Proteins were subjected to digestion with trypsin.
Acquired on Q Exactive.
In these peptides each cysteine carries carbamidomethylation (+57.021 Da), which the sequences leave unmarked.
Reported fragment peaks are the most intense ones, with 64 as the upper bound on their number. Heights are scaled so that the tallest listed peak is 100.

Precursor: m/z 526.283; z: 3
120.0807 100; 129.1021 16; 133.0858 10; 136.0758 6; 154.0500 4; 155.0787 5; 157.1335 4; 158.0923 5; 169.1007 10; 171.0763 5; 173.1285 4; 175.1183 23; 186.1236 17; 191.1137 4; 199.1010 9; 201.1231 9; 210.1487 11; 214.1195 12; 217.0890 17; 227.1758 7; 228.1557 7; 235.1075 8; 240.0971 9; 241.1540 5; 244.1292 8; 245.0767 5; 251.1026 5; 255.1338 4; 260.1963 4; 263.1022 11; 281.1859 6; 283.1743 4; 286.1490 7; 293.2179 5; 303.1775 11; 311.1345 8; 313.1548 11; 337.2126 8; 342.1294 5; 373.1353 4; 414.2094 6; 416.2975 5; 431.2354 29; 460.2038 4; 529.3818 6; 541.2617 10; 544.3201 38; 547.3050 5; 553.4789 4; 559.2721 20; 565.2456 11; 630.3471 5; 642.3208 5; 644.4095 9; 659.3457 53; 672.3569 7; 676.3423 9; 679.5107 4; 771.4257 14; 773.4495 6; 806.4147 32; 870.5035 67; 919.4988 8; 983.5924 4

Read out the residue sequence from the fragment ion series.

Precursor: m/z 526.283; charge: 3+; neutral mass: 1575.827 Da.

Reading from the C-terminal end, the y series starts at water plus a proton (19.018):
y1 175.1183: +156.1005 = R
y2 303.1775: +128.0592 = Q
y3 431.2354: +128.0579 = Q
y4 544.3201: +113.0847 = L/I
y5 659.3457: +115.0256 = D
y6 806.4147: +147.0690 = F
y7 919.4988: +113.0841 = L/I
Intact peptide (MH+) less the final y ion: 657.34 = a stretch that the mass alone does not identify

Starting from a proton (1.007), the b series reads from the N-terminus:
b ion 460.2038: +459.1965 = a stretch that the mass alone does not identify
b ion 559.2721: +99.0683 = V
b ion 771.4257: +212.1536 = maybe L/I + V; order not shown

Given the precursor mass, the b ion at 559.2721 and the y ion at 919.4988 break bonds that are 99.07 apart: V

The steps fix [459.1965 Da]VVLFDLQQR, where a mass stands for residues that they leave open. L stands for leucine or isoleucine, which have the same mass.

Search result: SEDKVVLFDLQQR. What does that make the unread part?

SEDK weighs 459.197, for the gap of 459.1965.
Its calculated mass is 1575.826 Da, and the precursor gives 1575.827.

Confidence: near certain
Assignments: 120.0807 immonium F; 158.0923 y1-NH3; 175.1183 y1; 235.1075 internal FD-CO; 244.1292 internal DK; 245.0767 internal ED; 263.1022 internal FD; 286.1490 y2-NH3; 303.1775 y2; 414.2094 y3-NH3; 431.2354 y3; 460.2038 b4; 541.2617 b5-H2O; 544.3201 y4; 559.2721 b5; 642.3208 y5-NH3; 659.3457 y5; 771.4257 b7; 806.4147 y6; 919.4988 y7